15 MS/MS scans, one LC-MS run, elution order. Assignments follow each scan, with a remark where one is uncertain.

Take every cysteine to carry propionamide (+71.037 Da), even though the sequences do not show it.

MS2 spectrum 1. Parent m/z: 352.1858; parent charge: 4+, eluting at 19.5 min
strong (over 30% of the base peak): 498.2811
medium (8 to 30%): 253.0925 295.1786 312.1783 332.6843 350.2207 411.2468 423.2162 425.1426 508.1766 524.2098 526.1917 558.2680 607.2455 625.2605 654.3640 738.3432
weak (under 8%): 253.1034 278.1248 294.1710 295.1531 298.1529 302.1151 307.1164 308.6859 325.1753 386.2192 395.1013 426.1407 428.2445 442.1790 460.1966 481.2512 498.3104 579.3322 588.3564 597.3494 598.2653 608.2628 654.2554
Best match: ALVHDGDTVSVHR
Assignment confidence: probable, 90%
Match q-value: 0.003
Peak assignments:
295.1531  y2-NH3
312.1783  y2
350.2207  LVH internal
411.2468  y3
425.1426  HDGD internal
481.2512  y4-NH3
498.2811  y4
579.3322  y5-H2O
597.3494  y5

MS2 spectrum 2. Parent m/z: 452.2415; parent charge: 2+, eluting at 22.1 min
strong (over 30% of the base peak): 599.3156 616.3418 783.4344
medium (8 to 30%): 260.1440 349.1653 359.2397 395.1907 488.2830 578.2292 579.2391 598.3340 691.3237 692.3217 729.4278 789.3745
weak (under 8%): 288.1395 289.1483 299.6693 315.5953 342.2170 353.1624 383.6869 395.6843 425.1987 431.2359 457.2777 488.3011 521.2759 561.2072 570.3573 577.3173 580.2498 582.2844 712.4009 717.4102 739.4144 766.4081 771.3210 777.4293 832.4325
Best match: CIQEALR
Assignment confidence: secure, 98%
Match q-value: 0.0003
Peak assignments:
260.1440  a2
288.1395  b2
299.6693  y5-H2O++
342.2170  y3-NH3
359.2397  y3
488.2830  y4
598.3340  y5-H2O
599.3156  y5-NH3
616.3418  y5
712.4009  y6-NH3
729.4278  y6

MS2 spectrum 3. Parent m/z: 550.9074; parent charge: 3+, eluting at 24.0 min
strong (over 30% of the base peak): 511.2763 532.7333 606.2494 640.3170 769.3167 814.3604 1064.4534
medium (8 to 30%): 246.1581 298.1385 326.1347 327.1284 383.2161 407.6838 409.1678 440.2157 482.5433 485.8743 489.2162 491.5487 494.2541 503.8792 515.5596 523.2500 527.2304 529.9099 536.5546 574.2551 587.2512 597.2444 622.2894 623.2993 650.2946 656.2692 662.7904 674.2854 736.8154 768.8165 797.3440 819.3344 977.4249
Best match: AAS[-18.0106]DLM[+15.9949]SYCEQHAR
Assignment confidence: uncertain, 45%
Alternative assignments: AASD[-18.0106]LM[+15.9949]SYCEQHAR (uncertain, 40%)
The fragments leave the site open.
Peak assignments, taking the likeliest candidate:
246.1581  y2
298.1385  S[-18.0106]DL internal
327.1284  b4
383.2161  y3
407.6838  y6++
440.2157  b5
489.2162  y7++
494.2541  y4-NH3
511.2763  y4
523.2500  b6-CH4SO
532.7333  y8++
574.2551  y9-CH4SO++
587.2512  b6
597.2444  y9-H2O++
606.2494  y9++
623.2993  y5-NH3
640.3170  y5
656.2692  b7-H2O
662.7904  y10++
674.2854  b7
797.3440  y6-NH3
814.3604  y6
819.3344  b8-H2O
977.4249  y7
1064.4534  y8

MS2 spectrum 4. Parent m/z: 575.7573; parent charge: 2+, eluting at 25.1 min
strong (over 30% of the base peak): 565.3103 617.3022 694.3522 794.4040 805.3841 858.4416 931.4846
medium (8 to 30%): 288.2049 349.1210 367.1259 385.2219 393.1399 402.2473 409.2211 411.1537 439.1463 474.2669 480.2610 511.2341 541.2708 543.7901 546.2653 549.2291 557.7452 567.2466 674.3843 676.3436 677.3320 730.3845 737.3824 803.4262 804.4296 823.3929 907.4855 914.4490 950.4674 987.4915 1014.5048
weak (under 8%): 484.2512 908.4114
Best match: EDT[-18.0106]EEYNLR
Assignment confidence: uncertain, 40%
Alternative assignments: ED[-18.0106]TEEYNLR (outside chance, 35%); E[-18.0106]DTEEYNLR (outside chance, 10%); EDTE[-18.0106]EYNLR (outside chance, 5%)
The fragments leave the site open.
Peak assignments, taking the likeliest candidate:
288.2049  y2
385.2219  y3-NH3
402.2473  y3
439.1463  b4-H2O
511.2341  y8++
565.3103  y4
567.2466  precursor-NH3++
676.3436  y5-H2O
677.3320  y5-NH3
694.3522  y5
805.3841  y6-H2O
823.3929  y6

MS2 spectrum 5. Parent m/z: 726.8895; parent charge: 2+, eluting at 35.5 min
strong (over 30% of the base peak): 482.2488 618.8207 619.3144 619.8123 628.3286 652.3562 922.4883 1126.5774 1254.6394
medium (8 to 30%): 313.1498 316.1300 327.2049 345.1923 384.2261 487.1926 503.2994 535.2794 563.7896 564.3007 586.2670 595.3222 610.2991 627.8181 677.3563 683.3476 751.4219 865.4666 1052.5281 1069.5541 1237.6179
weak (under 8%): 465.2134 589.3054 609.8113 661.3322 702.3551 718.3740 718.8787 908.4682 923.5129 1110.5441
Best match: M[+15.9949]APVGGGGRPVGGPAR picked at isotope +1
Assignment confidence: uncertain, 55%
Peak assignments:
316.1300  b3
586.2670  b7
923.5129  y10
1052.5281  b12

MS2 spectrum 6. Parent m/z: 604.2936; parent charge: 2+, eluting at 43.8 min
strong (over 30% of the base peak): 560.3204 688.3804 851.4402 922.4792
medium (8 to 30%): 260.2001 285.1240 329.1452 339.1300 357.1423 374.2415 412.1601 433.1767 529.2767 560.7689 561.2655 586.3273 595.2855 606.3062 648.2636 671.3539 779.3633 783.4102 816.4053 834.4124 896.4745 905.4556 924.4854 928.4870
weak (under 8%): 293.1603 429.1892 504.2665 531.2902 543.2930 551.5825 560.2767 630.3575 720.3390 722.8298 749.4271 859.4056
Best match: SDT[-18.0106]AYQWNLK
Assignment confidence: uncertain, 40%
Alternative assignments: SD[-18.0106]TAYQWNLK (outside chance, 25%); S[-18.0106]DTAYQWNLK (outside chance, 25%)
The fragments leave the site open.
Peak assignments, taking the likeliest candidate:
260.2001  y2
329.1452  a4
339.1300  b4-H2O
357.1423  b4
374.2415  y3
429.1892  QWN internal
543.2930  y4-NH3
560.3204  y4
560.7689  y9++
595.2855  precursor-H2O++
648.2636  b6
671.3539  y5-NH3
688.3804  y5
834.4124  y6-NH3
851.4402  y6
905.4556  y7-NH3
922.4792  y7

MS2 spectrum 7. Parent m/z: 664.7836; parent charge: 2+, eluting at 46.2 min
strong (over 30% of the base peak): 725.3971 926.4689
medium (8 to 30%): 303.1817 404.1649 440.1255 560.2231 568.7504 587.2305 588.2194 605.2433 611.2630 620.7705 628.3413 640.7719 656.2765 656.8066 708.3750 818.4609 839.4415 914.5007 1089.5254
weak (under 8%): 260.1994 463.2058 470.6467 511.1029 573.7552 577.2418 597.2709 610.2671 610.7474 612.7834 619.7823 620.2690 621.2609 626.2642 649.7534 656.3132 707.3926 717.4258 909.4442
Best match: DVAGDASESALLK with an iron(III) ion in place of three protons (+52.911 Da) (unlocalised)
Assignment confidence: uncertain, 40%
Peak assignments:
260.1994  y2
511.1029  b5
656.2765  precursor-NH3++
818.4609  y8

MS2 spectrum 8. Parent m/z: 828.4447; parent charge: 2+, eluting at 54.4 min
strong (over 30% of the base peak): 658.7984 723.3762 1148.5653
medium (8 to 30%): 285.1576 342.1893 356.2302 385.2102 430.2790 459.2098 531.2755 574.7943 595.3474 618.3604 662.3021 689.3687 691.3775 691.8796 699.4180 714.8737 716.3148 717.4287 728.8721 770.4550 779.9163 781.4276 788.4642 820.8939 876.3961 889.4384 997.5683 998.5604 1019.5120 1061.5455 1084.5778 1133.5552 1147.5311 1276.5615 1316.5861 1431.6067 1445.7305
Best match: PLPSLSPTM[+15.9949]QAGTIAR
Assignment confidence: favoured, 65%
Peak assignments:
385.2102  PSLS internal
531.2755  y10++
574.7943  y11++
595.3474  b6
691.3775  y14-CH4SO++
691.8796  y14-CH4SO++ iso1
714.8737  y14-NH3++
723.3762  y14++
779.9163  y15++
1061.5455  y10
1084.5778  y11-CH4SO
1148.5653  y11
1445.7305  y14

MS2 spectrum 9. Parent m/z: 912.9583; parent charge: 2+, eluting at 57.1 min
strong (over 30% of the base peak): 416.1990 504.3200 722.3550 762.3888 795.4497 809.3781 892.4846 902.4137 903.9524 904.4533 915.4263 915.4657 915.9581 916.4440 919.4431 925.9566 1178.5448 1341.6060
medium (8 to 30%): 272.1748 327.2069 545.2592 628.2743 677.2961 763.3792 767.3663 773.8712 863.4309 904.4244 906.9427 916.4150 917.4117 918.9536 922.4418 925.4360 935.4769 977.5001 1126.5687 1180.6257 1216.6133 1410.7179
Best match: QCIQTGVDNPGHPFIK
Assignment confidence: favoured, 65%
Peak assignments:
416.1990  b3
504.3200  y4
628.2743  b5-NH3
795.4497  y7
892.4846  y8-NH3
903.9524  precursor-H2O++
904.4533  precursor-NH3++
916.4150  b8
1180.6257  y11

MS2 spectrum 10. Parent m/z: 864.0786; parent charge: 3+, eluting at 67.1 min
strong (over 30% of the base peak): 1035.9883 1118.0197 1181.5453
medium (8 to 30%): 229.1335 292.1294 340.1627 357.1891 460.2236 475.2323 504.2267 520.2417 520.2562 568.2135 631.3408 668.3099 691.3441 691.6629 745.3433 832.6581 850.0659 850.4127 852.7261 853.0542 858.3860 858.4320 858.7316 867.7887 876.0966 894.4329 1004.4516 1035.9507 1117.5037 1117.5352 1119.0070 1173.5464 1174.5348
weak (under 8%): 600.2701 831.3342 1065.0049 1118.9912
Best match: AR[+0.9840]QYPWGVVQVENENHCDFVK
Assignment confidence: uncertain, 40%
Peak assignments:
229.1335  b2
292.1294  QY internal
340.1627  b3-NH3
357.1891  b3
504.2267  YPWG internal
520.2562  b4
600.2701  b5-NH3
858.3860  precursor-NH3+++
894.4329  y15++
1035.9883  y17++
1117.5352  y18++
1181.5453  y19++

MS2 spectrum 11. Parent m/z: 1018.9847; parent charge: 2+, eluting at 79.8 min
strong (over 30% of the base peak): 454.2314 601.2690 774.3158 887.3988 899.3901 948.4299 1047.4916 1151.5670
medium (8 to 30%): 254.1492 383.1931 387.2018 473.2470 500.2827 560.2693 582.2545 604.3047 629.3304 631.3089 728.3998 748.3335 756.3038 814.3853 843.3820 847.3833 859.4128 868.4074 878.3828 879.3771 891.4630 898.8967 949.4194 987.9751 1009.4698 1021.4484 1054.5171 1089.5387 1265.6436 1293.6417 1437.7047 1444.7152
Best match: [+27.9949]-LQEAMFELVTSEASYYK
Assignment confidence: probable, 85%
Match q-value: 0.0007
Peak assignments:
473.2470  y3
560.2693  y4
601.2690  b5
631.3089  y5
748.3335  b6
847.3833  y7
948.4299  y8
1047.4916  y9
1089.5387  b9

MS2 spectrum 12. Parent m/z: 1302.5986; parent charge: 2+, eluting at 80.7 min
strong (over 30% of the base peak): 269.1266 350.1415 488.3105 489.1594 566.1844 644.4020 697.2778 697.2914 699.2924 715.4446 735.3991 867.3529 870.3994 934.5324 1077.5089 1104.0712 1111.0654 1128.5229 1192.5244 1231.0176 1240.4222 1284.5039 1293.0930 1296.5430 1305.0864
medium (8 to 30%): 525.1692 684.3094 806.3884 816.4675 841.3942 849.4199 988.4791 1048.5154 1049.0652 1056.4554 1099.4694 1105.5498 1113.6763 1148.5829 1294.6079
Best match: SFDSM[+15.9949]ISTNCTEELENAGVEVLK picked at isotope +1
Assignment confidence: uncertain, 40%
Alternative assignments: SFDSM[+15.9949]ISTN[+0.9840]CTEELENAGVEVLK (outside chance, 10%); SFDSM[+15.9949]ISTNCTEELEN[+0.9840]AGVEVLK (outside chance, 10%)
Peak assignments, taking the likeliest candidate:
350.1415  b3
488.3105  y4
644.4020  y6
697.2914  b6
715.4446  y7
867.3529  b8-H2O
1293.0930  precursor-H2O++

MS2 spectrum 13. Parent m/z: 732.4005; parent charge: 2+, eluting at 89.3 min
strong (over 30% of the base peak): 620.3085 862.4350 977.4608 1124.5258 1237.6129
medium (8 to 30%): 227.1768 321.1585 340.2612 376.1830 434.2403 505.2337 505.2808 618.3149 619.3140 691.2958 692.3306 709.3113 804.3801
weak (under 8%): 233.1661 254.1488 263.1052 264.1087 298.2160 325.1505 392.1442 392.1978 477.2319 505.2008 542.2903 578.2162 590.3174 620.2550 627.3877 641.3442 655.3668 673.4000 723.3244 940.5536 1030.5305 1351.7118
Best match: IIIFDEIDAICK
Assignment confidence: secure, 99%
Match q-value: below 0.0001
Peak assignments:
227.1768  b2
263.1052  FD internal
321.1585  y2
340.2612  b3
392.1442  FDE internal
434.2403  y3
505.2808  y4
619.3140  y10++
620.3085  y5
862.4350  y7
977.4608  y8
1030.5305  b9
1124.5258  y9
1237.6129  y10

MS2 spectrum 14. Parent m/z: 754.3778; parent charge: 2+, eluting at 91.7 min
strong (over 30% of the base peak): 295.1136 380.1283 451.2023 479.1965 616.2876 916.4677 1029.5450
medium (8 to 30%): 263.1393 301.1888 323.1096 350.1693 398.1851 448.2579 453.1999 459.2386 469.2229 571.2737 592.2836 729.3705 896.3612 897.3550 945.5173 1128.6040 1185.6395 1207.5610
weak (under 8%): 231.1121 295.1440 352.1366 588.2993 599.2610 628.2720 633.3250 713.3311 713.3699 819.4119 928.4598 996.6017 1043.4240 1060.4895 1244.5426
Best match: [+27.9949]-MYGVLPWNAFPGK
Assignment confidence: probable, 85%
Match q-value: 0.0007
Peak assignments:
295.1136  a2
301.1888  y3
323.1096  b2
352.1366  a3
380.1283  b3
398.1851  PWN internal
448.2579  y4
451.2023  a4
469.2229  PWNA internal
479.1965  b4
592.2836  b5
616.2876  PWNAF internal
633.3250  y6
819.4119  y7
916.4677  y8
1029.5450  y9
1060.4895  b9
1128.6040  y10
1185.6395  y11
1207.5610  b10

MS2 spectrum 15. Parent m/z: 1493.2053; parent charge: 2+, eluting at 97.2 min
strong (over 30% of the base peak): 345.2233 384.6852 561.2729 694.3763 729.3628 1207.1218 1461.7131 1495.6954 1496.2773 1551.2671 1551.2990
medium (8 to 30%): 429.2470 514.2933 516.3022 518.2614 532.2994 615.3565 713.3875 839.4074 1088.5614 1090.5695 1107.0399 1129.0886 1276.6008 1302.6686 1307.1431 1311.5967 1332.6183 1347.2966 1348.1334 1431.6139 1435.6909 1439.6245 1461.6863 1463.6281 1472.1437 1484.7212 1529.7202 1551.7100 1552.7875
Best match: DYEFM[+15.9949]WN[+0.9840]PHLGYILTCPSNLGTGLR
Assignment confidence: outside chance, 15%
Alternative assignments: IASVENVDADTPSACVVEREASTHSGNR (outside chance, 10%); DYEFM[+15.9949]WNPHLGYILTCPSNLGTGLR picked at isotope +1 (outside chance, 5%)
Peak assignments, taking the likeliest candidate:
345.2233  y3
429.2470  y4-NH3
713.3875  y7-NH3
1088.5614  y10
1302.6686  y12
1435.6909  y24++

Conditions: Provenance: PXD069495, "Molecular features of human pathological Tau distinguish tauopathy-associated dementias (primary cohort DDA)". Derived from Homo sapiens. Pathological Tau was isolated from post-mortem brains of people with different tauopathies (Alzheimer disease, familial AD, chronic traumatic encephalopathy, corticobasal degeneration, Pick's disease, progressive supranuclear palsy, dementia with Lewy bodies) and healthy controls to map disease-specific post-translational modifications. This subset holds data-dependent acquisition runs of sarkosyl-insoluble Tau fractions from Alzheimer disease and chronic traumatic encephalopathy cases. The sample: material: cerebral cortex; clinical group: chronic traumatic encephalopathy; extract: sarkosyl-insoluble fraction. Cleaved with trypsin. The instrument used was timsTOF Pro.